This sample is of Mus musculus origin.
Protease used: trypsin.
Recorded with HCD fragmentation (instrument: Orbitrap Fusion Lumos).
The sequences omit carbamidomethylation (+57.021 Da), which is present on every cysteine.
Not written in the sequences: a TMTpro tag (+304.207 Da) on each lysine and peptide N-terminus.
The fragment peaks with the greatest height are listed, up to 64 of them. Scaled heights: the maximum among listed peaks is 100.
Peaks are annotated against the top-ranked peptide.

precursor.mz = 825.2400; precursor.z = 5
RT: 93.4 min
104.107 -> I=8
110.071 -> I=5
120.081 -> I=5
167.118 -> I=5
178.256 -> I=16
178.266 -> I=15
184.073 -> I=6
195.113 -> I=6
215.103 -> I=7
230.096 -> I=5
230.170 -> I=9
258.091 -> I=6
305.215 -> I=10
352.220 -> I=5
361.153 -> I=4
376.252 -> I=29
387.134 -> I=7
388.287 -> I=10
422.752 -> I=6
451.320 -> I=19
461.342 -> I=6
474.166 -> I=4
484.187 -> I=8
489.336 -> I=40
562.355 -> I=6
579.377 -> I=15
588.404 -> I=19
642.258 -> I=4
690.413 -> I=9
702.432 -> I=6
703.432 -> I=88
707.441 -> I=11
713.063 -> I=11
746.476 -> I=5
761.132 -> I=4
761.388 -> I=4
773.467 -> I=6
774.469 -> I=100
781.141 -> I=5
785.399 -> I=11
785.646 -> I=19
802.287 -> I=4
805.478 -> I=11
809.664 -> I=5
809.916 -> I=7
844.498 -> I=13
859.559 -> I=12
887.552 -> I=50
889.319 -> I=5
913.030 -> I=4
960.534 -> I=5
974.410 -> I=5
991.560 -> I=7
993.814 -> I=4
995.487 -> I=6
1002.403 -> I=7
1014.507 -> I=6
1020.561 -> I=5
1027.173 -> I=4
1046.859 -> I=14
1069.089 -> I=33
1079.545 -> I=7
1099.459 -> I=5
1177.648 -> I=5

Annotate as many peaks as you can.
ion	m/z
y1	451.320
y2	579.377
y3	707.441
y4	844.498
y4^2+	422.752
y5	991.560
y6	1177.648
y7^2+	805.478
y11^2+	1020.561
y12^2+	1069.089
y12^3+	713.063
y20^3+	1014.507
y21^3+	1046.859
b1	376.252
b2	489.336
b3	588.404
b4	703.432
b5	774.469
b6	887.552
y2-17	562.355
y3-17	690.413
a2	461.342
a5	746.476
a6	859.559
int(PP-28)	167.118
int(PP)	195.113
int(VD)	215.103
int(PC-28)	230.096
int(PC)	258.091
int(CSL)	361.153
int(PCE)	387.134
int(PCES)	474.166
int(PPCE)	484.187
int(PPCESA)	642.258
int(PTDVDK)	960.534
H immonium	110.071
F immonium	120.081
cleaved tag	305.215

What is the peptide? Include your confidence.
AIVDALPPPCESACSLPTDVDKWFHQQK (0.99)

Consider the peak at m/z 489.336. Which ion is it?
The m/z 489.336 peak is b2, meaning the first 2 residues (AI), charge 1+.

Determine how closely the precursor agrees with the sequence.
From the calculated m/z, 825.2380, an error of +2.4 ppm follows.

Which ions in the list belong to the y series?
y1, y2, y3, y4, y5, y6, y7, y11, y12, y20 and y21.